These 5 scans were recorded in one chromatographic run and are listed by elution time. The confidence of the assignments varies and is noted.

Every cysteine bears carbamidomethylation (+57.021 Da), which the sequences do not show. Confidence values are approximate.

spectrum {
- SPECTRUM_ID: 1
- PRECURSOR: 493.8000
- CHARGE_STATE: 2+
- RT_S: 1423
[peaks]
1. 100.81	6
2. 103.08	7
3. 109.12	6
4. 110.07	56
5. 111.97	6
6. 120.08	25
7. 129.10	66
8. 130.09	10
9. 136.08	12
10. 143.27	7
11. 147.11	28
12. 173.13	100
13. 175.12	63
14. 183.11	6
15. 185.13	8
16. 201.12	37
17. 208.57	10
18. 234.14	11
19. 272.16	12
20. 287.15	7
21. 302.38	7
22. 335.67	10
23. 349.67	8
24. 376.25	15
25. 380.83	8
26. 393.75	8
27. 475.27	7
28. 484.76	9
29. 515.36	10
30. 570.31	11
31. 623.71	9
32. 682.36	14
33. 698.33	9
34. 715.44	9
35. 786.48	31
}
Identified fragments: no ion series assigned
Potential peptides: no confident match
Measured neutral mass: 985.585 Da

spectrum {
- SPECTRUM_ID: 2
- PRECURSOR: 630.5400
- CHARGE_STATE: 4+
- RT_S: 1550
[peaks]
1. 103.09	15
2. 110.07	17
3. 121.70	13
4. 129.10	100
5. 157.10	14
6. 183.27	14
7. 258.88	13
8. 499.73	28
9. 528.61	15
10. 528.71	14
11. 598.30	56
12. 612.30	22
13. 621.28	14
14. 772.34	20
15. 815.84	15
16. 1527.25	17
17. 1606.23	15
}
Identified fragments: no ion series assigned
Potential peptides: unknown
Measured neutral mass: 2518.131 Da

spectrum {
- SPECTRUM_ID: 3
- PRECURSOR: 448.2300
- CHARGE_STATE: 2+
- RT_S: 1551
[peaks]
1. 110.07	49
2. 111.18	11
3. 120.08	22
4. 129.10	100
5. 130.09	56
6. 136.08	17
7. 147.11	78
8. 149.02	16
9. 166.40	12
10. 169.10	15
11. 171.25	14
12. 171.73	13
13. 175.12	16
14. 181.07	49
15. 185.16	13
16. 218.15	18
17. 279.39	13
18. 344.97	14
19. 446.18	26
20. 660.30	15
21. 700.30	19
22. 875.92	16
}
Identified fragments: no ion series assigned
Potential peptides: not identified
Measured neutral mass: 894.445 Da

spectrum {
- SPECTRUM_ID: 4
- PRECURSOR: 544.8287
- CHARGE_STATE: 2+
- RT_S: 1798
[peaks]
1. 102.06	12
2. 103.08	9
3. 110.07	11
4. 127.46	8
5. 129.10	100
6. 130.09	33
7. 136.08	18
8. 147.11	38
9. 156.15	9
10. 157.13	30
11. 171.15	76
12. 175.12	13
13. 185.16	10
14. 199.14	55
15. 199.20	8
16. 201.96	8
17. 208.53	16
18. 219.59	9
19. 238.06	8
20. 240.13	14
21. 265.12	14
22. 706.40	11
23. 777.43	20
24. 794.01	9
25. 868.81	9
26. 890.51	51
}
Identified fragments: 129.10: y1-H2O, 130.09: y1-NH3, 147.11: y1, 171.15: a2, 199.14: b2, 706.40: y6, 777.43: y7, 890.51: y8
Potential peptides:
- VVLACSALKK [highly likely]
Elemental formula: C48H89N13O13S; Measured neutral mass: 1087.643 Da

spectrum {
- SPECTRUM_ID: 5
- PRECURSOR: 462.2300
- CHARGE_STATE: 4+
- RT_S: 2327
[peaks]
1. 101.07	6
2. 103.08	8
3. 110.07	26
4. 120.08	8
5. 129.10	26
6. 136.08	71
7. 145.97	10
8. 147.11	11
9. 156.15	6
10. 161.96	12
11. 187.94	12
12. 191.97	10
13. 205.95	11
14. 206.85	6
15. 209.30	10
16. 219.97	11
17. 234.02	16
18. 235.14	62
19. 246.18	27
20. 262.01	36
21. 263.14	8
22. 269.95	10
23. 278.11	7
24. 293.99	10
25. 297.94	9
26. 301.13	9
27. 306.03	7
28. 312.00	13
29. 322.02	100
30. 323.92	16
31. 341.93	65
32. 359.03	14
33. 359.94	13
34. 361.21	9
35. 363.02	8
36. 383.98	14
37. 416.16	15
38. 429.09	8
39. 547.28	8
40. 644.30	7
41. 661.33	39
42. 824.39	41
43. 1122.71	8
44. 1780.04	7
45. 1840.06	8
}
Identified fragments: no ion series assigned
Potential peptides: unknown
Measured neutral mass: 1844.891 Da

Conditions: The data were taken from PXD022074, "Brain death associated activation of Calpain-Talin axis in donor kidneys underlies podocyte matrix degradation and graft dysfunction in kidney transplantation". The sample derives from Homo sapiens. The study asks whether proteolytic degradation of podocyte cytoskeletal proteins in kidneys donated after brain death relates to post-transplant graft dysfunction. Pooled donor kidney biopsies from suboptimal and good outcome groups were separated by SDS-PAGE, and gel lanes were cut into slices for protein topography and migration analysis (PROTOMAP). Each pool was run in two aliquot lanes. Sample details: run type: fraction series; material: kidney cortex biopsy, pooled; fraction: gel slice 20. Proteolysis: trypsin. The spectra were recorded on Q Exactive HF.